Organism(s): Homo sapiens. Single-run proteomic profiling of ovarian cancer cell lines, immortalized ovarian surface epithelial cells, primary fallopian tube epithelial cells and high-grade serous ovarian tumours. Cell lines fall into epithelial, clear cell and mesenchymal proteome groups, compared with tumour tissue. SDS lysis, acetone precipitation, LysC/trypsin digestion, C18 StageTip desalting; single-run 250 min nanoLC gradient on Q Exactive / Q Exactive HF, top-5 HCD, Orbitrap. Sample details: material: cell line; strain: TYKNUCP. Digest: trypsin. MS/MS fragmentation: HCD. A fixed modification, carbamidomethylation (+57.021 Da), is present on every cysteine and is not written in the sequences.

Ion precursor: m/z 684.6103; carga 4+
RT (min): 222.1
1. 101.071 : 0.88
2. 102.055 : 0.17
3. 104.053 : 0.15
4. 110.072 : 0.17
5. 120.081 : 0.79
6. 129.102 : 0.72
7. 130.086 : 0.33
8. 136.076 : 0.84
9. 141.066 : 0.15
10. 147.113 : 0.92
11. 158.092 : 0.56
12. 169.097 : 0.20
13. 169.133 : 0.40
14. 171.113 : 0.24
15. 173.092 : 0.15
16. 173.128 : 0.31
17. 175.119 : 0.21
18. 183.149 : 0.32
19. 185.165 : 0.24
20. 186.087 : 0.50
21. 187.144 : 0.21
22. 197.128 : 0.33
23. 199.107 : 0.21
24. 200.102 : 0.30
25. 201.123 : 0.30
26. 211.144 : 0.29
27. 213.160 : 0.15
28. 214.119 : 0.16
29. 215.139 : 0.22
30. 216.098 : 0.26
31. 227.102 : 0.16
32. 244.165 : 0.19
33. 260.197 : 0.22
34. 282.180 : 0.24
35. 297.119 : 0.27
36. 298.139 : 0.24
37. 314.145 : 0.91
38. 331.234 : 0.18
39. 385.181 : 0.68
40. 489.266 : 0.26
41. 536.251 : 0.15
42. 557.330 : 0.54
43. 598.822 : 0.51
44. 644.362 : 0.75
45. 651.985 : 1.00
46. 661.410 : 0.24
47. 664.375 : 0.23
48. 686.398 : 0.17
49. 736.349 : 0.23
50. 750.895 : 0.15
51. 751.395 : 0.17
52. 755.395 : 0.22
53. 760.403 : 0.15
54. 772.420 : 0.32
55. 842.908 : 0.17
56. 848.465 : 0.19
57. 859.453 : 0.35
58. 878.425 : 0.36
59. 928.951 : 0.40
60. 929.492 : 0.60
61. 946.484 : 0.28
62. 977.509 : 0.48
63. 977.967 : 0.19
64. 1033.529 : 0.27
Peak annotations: y(1) at 147.113, b(3) at 314.145, Q immonium at 101.071, y(6) at 644.362, y(1)-H2O at 129.102, b(4) at 385.181, a(2) at 158.092, y(5) at 557.330, b(2) at 186.087, y(8) at 859.453, y(1)-NH3 at 130.086, y(7) at 772.420, y(9) at 946.484, b(3)-NH3 at 297.119, internal-PEA at 298.139, internal-APL at 282.180, y(2) at 260.197, y(7)-NH3 at 755.395, y(3) at 331.234, E immonium at 102.055, b(15)-H2O++ iso1 at 751.395, H immonium at 110.072, b(15)-H2O++ at 750.895
Proposed sequence: NAQAPLALTESHLATLASSSQSPEAIK
Probability correct: 90%
Mods: none; Chemical formula: C117H195N33O42; Precursor mass error: -0.6 ppm; Bonds covered: 11 of 26; From protein: Dual E2 ubiquitin-conjugating enzyme/E3 ubiquitin-protein ligase BIRC6 (BIRC6, Q9NR09); Species: Homo sapiens; Observed mass: 2734.412 Da; Stretches of unproven order: N1-A2, P5-S18, P23-E24